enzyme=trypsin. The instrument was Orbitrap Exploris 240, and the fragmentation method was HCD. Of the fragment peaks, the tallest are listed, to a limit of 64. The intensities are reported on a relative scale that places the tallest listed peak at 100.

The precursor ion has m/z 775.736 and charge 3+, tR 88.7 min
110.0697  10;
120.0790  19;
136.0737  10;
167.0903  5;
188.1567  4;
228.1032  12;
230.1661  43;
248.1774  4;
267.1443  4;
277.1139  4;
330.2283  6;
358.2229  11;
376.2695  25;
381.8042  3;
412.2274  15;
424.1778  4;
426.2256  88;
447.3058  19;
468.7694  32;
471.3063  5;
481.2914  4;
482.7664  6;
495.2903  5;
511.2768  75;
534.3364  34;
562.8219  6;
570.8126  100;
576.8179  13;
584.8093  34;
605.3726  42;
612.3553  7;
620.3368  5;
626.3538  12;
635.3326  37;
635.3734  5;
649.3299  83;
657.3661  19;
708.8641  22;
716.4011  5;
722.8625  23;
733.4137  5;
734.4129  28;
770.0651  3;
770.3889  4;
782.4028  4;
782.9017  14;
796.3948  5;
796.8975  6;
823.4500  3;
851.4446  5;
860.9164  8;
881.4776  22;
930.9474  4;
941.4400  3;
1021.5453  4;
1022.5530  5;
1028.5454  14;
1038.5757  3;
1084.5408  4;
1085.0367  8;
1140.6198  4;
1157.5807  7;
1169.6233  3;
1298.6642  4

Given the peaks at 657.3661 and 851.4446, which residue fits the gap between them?
Delta = 194.0785; match: histidine (H) with carbamidomethylation (residue mass 194.0804).

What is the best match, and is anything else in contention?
{"[+229.1629]-QLADH[+57.0215]LGFEFFEASAK[+229.1629]": "90%"}

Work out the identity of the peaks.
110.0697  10 imm H;
120.0790  19 imm F;
136.0737  10 ?;
167.0903  5 ?;
188.1567  4 ?;
228.1032  12 ?;
230.1661  43 intact tag;
248.1774  4 ?;
267.1443  4 ?;
277.1139  4 int FE;
330.2283  6 a1;
358.2229  11 b1;
376.2695  25 y1;
381.8042  3 ?;
412.2274  15 ?;
424.1778  4 int FEF;
426.2256  88 b5++;
447.3058  19 y2;
468.7694  32 ?;
471.3063  5 b2;
481.2914  4 ?;
482.7664  6 b6++;
495.2903  5 ?;
511.2768  75 b7++;
534.3364  34 y3;
562.8219  6 ?;
570.8126  100 ?;
576.8179  13 ?;
584.8093  34 b8++;
605.3726  42 y4;
612.3553  7 ?;
620.3368  5 ?;
626.3538  12 ?;
635.3326  37 ?;
635.3734  5 ?;
649.3299  83 b9++;
657.3661  19 b4;
708.8641  22 ?;
716.4011  5 y5-H2O;
722.8625  23 b10++;
733.4137  5 ?;
734.4129  28 y5;
770.0651  3 precursor-NH3+++;
770.3889  4 ?;
782.4028  4 ?;
782.9017  14 ?;
796.3948  5 b11++;
796.8975  6 b11++ iso1;
823.4500  3 a5;
851.4446  5 b5;
860.9164  8 b12++;
881.4776  22 y6;
930.9474  4 b14-H2O++;
941.4400  3 ?;
1021.5453  4 b7;
1022.5530  5 b7 iso1;
1028.5454  14 y7;
1038.5757  3 ?;
1084.5408  4 ?;
1085.0367  8 ?;
1140.6198  4 ?;
1157.5807  7 y8;
1169.6233  3 ?;
1298.6642  4 ?

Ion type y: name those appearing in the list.
y1, y2, y3, y4, y5, y6, y7 and y8.